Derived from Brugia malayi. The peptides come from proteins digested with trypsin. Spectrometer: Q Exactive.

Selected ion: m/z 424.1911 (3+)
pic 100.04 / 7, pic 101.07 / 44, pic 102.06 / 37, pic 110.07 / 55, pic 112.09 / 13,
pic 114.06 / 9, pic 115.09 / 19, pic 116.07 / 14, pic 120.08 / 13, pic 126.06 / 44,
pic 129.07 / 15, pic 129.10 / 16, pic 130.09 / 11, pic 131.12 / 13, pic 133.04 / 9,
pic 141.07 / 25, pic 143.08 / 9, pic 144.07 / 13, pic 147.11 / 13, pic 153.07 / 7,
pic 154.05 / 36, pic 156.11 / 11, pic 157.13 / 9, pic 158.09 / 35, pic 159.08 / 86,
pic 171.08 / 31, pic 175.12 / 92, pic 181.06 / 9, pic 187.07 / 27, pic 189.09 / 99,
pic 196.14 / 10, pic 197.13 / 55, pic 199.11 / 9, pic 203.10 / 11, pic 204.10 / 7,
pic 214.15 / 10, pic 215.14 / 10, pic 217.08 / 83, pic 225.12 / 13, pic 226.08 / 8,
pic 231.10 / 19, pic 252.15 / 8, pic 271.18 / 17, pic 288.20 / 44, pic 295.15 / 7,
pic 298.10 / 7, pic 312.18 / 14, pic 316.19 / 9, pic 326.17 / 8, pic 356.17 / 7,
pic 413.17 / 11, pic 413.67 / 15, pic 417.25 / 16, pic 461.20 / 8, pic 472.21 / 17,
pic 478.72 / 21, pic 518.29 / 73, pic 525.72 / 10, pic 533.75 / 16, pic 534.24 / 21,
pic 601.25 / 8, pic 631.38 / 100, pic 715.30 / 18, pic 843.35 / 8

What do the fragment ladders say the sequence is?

Neutral precursor mass: 1269.551 Da, from m/z 424.1911 at charge 3+.

Stepping through the y ions from the C-terminus, beginning from water plus a proton (19.018):
y1 175.12: +156.10 = R
y2 312.18: +137.06 = H
y3 472.21: +160.03 = C(+57.02)
y4 601.25: +129.04 = E
y5 715.30: +114.05 = N
y6 843.35: +128.05 = Q
Gap between the last y ion and the whole peptide (MH+): 427.21 = a gap that this step does not resolve

So far the sequence reads [427.21 Da]QNEC[Carbamidomethyl]HR, with masses in place of the unread parts.

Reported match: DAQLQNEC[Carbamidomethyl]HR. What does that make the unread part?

427.21 Da is DAQL, whose residues add up to 427.207.
The whole peptide comes to 1269.552 Da, against 1269.551 measured.

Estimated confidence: firm
Fragment ions: 101.07 (immonium Q), 102.06 (immonium E), 110.07 (immonium H), 112.09 (immonium R-NH3), 133.04 (immonium C(cam)), 158.09 (y1-NH3), 159.08 (a2), 175.12 (y1), 187.07 (b2), 295.15 (y2-NH3), 312.18 (y2), 413.17 (y6-H2O 2+), 413.67 (y6-NH3 2+), 472.21 (y3), 478.72 (y7 2+), 533.75 (y8-H2O 2+), 534.24 (y8-NH3 2+), 601.25 (y4), 715.30 (y5), 843.35 (y6)